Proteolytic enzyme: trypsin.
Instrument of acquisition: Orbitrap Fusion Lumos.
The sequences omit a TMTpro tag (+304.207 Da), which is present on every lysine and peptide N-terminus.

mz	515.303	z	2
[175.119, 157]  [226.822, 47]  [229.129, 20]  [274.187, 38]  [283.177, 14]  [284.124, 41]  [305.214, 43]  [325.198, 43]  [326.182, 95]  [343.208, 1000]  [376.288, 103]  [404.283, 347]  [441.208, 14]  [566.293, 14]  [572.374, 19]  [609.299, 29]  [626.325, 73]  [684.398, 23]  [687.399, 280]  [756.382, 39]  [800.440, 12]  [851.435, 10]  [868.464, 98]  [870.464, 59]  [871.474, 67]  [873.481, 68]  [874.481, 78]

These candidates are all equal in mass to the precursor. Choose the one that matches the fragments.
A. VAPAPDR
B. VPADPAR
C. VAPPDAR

VPADPAR (B). Matched b and y ions: 4 for A, 6 for B and 4 for C.

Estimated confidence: fairly high
Fragment ions: y1 = 175.119; y2-NH3 = 229.129; int PAD = 284.124; tag ion = 305.214; y3-H2O = 325.198; y3-NH3 = 326.182; y3 = 343.208; a1 = 376.288; b1 = 404.283; y4-NH3 = 441.208; b3 = 572.374; y6-NH3 = 609.299; y6 = 626.325; b4 = 687.399